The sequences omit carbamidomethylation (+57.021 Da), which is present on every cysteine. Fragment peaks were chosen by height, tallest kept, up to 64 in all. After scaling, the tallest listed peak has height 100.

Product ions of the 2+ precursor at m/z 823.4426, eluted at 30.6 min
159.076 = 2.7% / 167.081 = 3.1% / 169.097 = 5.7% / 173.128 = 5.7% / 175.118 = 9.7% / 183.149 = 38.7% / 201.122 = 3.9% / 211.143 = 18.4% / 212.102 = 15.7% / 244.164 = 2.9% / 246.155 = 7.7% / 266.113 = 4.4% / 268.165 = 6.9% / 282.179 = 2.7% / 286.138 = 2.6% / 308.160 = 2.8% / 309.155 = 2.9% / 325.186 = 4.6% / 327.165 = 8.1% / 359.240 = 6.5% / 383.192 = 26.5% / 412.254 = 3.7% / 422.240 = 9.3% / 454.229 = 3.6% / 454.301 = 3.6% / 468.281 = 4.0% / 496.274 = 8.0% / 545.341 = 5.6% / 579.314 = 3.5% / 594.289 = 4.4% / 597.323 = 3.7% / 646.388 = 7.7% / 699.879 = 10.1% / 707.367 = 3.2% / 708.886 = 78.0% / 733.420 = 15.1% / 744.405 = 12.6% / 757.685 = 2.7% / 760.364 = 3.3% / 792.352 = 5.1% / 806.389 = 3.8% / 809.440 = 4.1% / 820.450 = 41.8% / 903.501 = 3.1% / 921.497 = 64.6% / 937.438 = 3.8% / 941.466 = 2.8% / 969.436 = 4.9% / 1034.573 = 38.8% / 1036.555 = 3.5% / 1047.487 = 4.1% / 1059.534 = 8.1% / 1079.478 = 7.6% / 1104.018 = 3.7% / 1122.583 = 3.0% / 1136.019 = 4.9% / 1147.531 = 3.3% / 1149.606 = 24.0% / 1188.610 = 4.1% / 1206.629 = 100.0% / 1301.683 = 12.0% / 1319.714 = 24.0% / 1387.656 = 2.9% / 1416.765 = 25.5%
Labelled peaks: no assignments
Assignment: unknown
Observed mass: 1644.871 Da

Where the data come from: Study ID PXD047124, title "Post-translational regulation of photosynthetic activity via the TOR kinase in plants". The origin of the sample is Nicotiana benthamiana. Recorded for this sample: material: leaf; treatment: biotin labelling; extract: streptavidin enrichment of biotinylated proteins. Digestion protease: trypsin. Fragmentation: HCD; instrument: Q Exactive.